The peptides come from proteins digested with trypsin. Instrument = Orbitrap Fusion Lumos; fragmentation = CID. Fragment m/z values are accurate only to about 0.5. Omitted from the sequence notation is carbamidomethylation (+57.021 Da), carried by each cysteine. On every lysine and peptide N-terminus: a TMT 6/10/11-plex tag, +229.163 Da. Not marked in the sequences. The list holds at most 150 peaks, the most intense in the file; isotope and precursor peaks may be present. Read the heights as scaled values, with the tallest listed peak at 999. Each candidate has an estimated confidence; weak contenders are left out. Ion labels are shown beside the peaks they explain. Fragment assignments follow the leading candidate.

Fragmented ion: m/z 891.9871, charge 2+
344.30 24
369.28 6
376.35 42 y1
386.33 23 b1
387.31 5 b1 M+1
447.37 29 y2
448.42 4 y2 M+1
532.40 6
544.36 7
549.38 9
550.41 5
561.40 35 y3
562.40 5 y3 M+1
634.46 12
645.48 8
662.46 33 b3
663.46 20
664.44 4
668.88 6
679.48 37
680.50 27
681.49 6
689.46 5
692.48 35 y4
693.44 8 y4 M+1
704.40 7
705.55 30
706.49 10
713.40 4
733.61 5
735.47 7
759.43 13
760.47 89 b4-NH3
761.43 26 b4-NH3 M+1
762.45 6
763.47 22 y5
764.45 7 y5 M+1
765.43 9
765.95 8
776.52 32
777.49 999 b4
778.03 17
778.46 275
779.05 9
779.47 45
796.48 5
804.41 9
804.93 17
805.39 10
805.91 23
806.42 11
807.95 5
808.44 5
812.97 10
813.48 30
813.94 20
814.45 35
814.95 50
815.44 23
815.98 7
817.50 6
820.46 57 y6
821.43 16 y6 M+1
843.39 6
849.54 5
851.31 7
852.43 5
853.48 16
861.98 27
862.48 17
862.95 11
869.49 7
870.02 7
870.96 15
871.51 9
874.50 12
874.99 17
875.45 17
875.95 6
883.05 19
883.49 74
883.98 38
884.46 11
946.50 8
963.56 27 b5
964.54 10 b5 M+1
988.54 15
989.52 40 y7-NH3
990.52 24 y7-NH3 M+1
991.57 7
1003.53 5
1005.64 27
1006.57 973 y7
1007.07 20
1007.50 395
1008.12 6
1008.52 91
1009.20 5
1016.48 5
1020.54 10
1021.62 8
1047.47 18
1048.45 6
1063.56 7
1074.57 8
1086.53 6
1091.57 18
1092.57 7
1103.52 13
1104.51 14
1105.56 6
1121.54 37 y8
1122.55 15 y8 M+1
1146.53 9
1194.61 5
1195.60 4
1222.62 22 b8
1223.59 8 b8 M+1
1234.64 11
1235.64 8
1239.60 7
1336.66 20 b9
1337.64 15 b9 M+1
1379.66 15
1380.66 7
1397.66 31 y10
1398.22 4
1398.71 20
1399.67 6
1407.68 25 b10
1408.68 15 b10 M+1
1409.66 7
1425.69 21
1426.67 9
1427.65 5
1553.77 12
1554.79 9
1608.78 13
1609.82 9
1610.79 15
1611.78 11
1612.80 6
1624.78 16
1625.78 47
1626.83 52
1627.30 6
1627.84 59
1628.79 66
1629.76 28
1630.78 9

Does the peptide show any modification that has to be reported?
No reportable modification.

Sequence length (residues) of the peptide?
Residues: 11.

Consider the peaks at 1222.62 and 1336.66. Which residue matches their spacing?
The gap amounts to 114.04; the matching residue is asparagine (N) at residue mass 114.04.

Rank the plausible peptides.
  RYLDWGAMNAK, 99%

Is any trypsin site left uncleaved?
1: after R1.